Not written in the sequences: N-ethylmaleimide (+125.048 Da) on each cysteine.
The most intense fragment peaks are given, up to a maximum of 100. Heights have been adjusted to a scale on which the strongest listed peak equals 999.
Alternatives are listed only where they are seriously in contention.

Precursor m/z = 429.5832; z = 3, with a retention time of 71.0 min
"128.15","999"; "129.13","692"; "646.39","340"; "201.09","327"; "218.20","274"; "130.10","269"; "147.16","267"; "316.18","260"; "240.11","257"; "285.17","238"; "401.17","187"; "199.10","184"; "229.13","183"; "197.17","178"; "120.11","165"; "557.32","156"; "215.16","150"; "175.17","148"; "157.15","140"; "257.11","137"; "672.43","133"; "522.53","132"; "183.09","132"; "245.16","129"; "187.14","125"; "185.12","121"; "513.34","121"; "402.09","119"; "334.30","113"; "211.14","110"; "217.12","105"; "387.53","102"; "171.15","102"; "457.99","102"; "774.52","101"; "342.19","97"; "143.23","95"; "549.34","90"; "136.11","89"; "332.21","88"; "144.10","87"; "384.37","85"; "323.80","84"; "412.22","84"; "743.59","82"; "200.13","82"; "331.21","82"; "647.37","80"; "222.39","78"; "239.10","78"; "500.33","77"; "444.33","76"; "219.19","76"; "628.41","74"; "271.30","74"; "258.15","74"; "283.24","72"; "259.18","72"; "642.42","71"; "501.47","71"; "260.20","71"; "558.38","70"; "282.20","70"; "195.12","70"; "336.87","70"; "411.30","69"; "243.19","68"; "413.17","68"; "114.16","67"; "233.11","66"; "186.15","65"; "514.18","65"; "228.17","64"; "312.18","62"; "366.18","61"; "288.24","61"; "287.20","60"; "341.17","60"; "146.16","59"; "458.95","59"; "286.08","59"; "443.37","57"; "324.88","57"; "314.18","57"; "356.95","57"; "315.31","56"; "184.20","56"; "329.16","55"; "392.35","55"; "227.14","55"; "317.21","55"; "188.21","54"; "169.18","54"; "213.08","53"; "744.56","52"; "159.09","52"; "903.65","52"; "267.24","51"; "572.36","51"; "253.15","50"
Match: [+42.0106]-IEVEKPFAIAK, probability 0.80
Precursor neutral mass: 1285.728 Da
Annotated peaks:
147.16  y1
218.20  y2
331.21  y3
549.34  y5
646.39  y6
323.80  y6^2+
774.52  y7
903.65  y8
285.17  b2
513.34  b4
201.09  y2-17
128.15  a1
257.11  a2 or b4^2+
384.37  b3 or y4-18
120.11  imm. F
647.37  y6 isotope

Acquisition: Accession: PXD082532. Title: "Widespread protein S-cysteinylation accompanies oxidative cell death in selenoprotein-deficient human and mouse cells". Species in the dataset: Homo sapiens and Mus musculus. Sample details: extract: in-gel tryptic digest. Enzyme used for proteolysis: trypsin. MS instrument: Orbitrap Fusion Lumos | fragmentation: HCD. Expect fragment mass errors of up to 0.5 m/z.